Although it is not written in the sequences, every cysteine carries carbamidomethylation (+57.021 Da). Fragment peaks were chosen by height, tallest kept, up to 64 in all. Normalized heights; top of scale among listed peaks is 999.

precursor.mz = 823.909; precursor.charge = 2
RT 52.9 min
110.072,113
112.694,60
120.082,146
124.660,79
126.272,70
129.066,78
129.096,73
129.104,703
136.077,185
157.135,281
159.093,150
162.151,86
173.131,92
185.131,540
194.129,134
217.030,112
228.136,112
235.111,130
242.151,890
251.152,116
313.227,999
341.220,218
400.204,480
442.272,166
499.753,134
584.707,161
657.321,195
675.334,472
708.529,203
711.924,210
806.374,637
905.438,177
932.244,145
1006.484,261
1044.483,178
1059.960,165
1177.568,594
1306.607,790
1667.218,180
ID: LAGVEGNTVMFQHLM
Confidence in the match: 99%
Modified residues: none; Calculated mass: 1645.7956 Da; Matched intensity: 66%; Bonds covered: 9 of 14; Neutral mass: 1645.803 Da; Order not shown by the fragments: L1-A2, G6-N7, F11-Q12, H13-M15
Labelled peaks:
Imm-H 110.072
Imm-F 120.082
int AG 129.066
a(2)+ 157.135
b(2)+ 185.131
int AGV 228.136
b(3)+ 242.151
int HL 251.152
a(4)+ 313.227
b(4)+ 341.220
y(3)+ 400.204
y(5)+ 675.334
y(6)+ 806.374
y(7)+ 905.438
y(8)+ 1006.484
y(10)+ 1177.568
y(11)+ 1306.607

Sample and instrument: Origin (species): Homo sapiens. For these spectra the fragmentation method was HCD.